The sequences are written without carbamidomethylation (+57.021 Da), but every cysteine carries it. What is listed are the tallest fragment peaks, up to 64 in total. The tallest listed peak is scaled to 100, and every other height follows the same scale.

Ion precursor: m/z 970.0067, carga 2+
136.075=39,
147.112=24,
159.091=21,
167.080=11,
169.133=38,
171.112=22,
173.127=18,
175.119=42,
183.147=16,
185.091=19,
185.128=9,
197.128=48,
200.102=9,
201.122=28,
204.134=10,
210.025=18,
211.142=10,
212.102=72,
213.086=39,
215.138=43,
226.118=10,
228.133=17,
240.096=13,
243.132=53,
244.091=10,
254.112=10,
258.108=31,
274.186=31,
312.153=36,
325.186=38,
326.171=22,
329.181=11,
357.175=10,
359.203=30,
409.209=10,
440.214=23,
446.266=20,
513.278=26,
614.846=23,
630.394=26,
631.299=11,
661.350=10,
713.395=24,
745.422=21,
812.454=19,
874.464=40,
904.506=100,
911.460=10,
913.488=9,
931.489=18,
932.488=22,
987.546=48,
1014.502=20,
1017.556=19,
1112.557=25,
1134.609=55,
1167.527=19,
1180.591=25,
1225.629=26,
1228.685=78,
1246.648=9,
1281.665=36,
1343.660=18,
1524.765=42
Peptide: AFPVDQFFLEDALAVTR
Assignment confidence: highly likely
Also possible: none close
PTMs: none; Chemical formula: C91H135N21O26; Mass error: +5.2 ppm; Explained intensity: 20%; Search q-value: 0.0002; Protein's organism: Mus musculus; Observed mass: 1937.999 Da
Peak assignments:
136.075=39 <?>,
147.112=24 <?>,
159.091=21 <?>,
167.080=11 <?>,
169.133=38 <?>,
171.112=22 <?>,
173.127=18 <?>,
175.119=42 <y1+>,
183.147=16 <?>,
185.091=19 <?>,
185.128=9 <?>,
197.128=48 <?>,
200.102=9 <?>,
201.122=28 <?>,
204.134=10 <?>,
210.025=18 <?>,
211.142=10 <?>,
212.102=72 <?>,
213.086=39 <?>,
215.138=43 <?>,
226.118=10 <?>,
228.133=17 <?>,
240.096=13 <?>,
243.132=53 <?>,
244.091=10 <?>,
254.112=10 <?>,
258.108=31 <?>,
274.186=31 <?>,
312.153=36 <?>,
325.186=38 <?>,
326.171=22 <?>,
329.181=11 <?>,
357.175=10 <?>,
359.203=30 <?>,
409.209=10 <?>,
440.214=23 <?>,
446.266=20 <y4+>,
513.278=26 <?>,
614.846=23 <?>,
630.394=26 <y6+>,
631.299=11 <?>,
661.350=10 <?>,
713.395=24 <?>,
745.422=21 <y7+>,
812.454=19 <?>,
874.464=40 <y8+>,
904.506=100 <?>,
911.460=10 <?>,
913.488=9 <?>,
931.489=18 <?>,
932.488=22 <?>,
987.546=48 <y9+>,
1014.502=20 <?>,
1017.556=19 <?>,
1112.557=25 <?>,
1134.609=55 <y10+>,
1167.527=19 <?>,
1180.591=25 <?>,
1225.629=26 <?>,
1228.685=78 <?>,
1246.648=9 <?>,
1281.665=36 <y11+>,
1343.660=18 <?>,
1524.765=42 <y13+>

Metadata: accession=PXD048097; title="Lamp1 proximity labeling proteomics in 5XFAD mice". Sample origin: Mus musculus. Sample conditions: treatment: proximity labeling with Lamp1 bait. Proteins were subjected to digestion with trypsin. Instrument used: Q Exactive. Fragmentation used: HCD.